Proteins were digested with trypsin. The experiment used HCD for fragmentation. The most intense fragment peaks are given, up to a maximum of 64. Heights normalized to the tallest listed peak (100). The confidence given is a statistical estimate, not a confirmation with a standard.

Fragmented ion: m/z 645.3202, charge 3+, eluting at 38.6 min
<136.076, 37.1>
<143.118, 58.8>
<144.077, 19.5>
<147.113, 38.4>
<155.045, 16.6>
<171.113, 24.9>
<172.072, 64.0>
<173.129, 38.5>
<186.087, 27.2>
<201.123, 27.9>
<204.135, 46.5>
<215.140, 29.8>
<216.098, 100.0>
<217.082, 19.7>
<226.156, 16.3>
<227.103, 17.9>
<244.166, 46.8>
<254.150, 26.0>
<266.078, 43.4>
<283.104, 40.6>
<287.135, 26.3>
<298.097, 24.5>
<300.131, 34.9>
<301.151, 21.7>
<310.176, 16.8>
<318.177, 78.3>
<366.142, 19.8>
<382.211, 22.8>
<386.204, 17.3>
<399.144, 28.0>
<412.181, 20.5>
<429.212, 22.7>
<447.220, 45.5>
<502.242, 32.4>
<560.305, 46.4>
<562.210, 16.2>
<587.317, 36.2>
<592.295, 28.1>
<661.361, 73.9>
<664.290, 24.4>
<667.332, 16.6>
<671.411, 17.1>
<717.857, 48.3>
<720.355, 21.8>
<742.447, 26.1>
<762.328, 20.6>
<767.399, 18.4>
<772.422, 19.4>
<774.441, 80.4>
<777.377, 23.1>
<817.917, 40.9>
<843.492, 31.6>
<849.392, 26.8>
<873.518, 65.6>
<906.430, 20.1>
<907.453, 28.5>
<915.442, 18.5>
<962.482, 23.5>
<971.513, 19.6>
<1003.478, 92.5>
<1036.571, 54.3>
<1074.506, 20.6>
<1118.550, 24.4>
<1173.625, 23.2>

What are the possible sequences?
NGQTVTC(+57.02)HYVLTLENGK
Confidence: 0.99

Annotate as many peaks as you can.
147.113 (y1), 204.135 (y2), 318.177 (y3), 447.220 (y4), 560.305 (y5), 774.441 (y7), 1036.571 (y9), 1173.625 (y10), 587.317 (y10 2+), 667.332 (y11 2+), 717.857 (y12 2+), 767.399 (y13 2+), 817.917 (y14 2+), 172.072 (b2), 300.131 (b3), 301.151 (y3-NH3), 429.212 (y4-H2O), 155.045 (b2-NH3), 283.104 (b3-NH3), 144.077 (a2), 173.129 (int. TV-CO), 186.087 (int. GQ), 201.123 (int. TV), 215.140 (int. LT), 287.135 (int. GQT), 298.097 (int. C(+57.02)H), 386.204 (int. GQTV), 399.144 (int. TC(+57.02)H), 562.210 (int. TC(+57.02)HY), 136.076 (immonium Y)
Looks chimeric with: KSEITVNAQLEQSTEQK, charge 3, m/z 645.00; its peaks: 592.295 (y5), 720.355 (y6), 772.422 (b7), 849.392 (y7), 962.482 (y8), 971.513 (b9)